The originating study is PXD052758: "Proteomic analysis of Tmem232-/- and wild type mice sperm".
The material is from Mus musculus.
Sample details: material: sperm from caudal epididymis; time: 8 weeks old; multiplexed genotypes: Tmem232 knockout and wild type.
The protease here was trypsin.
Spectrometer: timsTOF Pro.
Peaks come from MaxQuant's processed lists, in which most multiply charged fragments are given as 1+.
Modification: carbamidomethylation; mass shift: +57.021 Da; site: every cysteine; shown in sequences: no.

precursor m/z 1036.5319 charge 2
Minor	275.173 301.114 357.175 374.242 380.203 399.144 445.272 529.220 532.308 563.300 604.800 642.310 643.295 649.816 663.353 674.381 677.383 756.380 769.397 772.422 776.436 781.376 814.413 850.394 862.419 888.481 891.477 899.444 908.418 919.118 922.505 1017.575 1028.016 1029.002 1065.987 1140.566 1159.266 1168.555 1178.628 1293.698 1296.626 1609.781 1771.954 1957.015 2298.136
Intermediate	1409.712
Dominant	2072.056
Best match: N[Deamidated]GQVELHEFLQLMSAVQK
ID confidence: secure, 98%
PTMs: deamidation on N1 | Formula: C91H146N24O29S | Cleavages seen: 14 of 17 | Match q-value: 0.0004 | Observed mass: 2071.049 Da | Stretches of unproven order: G2-Q3, V4-E5, Q17-K18
Peak labels: y2 at 275.173, b3 at 301.114, internal QVE at 357.175, y3 at 374.242, y4 at 445.272, b5 at 529.220, y5 at 532.308, b6 at 642.310, y6 at 663.353, y13(2+) at 772.422, y7 at 776.436, b16(2+) at 899.444, b8 at 908.418, y9 at 1017.575, precursor-NH3(2+) at 1028.016, a10 at 1140.566, b10 at 1168.555, y11 at 1293.698, b11 at 1296.626, b12 at 1409.712, b14-H2O at 1609.781, y15 at 1771.954, y17 at 1957.015, precursor at 2072.056